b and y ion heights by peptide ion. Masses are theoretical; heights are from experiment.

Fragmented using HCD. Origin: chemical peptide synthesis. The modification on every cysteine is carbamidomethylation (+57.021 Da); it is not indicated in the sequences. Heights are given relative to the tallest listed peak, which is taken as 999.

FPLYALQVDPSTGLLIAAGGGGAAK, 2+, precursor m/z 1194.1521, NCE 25
245.128	110	b2
358.213	117	b3
517.273	256	y7
521.276	142	b4
588.310	179	y8
592.313	303	b5
659.347	394	y9
705.397	277	b6
772.431	184	y10
833.456	447	b7
885.515	146	y11
932.524	448	b8
1047.551	808	b9
1340.753	999	y16
1455.780	727	y17
1554.849	318	y18
1682.907	238	y19

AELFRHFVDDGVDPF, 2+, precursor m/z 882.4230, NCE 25
166.086	23	y1
201.087	12	b2
263.139	718	y2
314.171	11	b3
378.166	223	y3
500.772	12	b8(2+)
534.256	13	y5
558.285	18	b9(2+)
615.799	78	b10(2+)
617.341	26	b5
644.309	118	b11(2+)
649.283	18	y6
693.844	93	b12(2+)
751.357	999	b13(2+)
754.399	36	b6
764.310	26	y7
782.383	17	y13(2+)
799.884	70	b14(2+)
863.378	13	y8
901.468	49	b7
1000.536	93	b8
1115.563	56	b9
1147.505	14	y10
1230.590	93	b10
1386.680	118	b12
1501.707	328	b13

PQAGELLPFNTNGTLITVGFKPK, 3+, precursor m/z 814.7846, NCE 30
147.113	105	y1
226.119	480	b2
244.166	295	y2
297.156	249	b3
354.177	46	b4
372.261	99	y3
483.220	230	b5
576.350	319	y5
596.304	373	b6
675.419	147	y6
709.388	999	b7
776.466	418	y7
867.483	614	y16(2+)
889.551	362	y8
924.025	137	y17(2+)
1002.635	204	y9
1160.704	164	y11
1274.747	134	y12
1375.794	70	y13

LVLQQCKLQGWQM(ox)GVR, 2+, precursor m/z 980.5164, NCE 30
175.119	305	y1
213.160	506	b2
326.244	174	b3
331.209	168	y3
454.302	238	b4
478.244	50	y4
582.361	143	b5
606.303	180	y5
742.392	148	b6
753.869	146	y12(2+)
792.382	161	y6
817.898	259	y13(2+)
849.404	619	y7
870.487	75	b7
874.440	999	y14(2+)
923.974	182	y15(2+)
977.462	577	y8
983.571	307	b8
1090.546	627	y9
1111.629	304	b9
1218.641	253	y10
1378.672	368	y11
1506.730	288	y12
1634.789	77	y13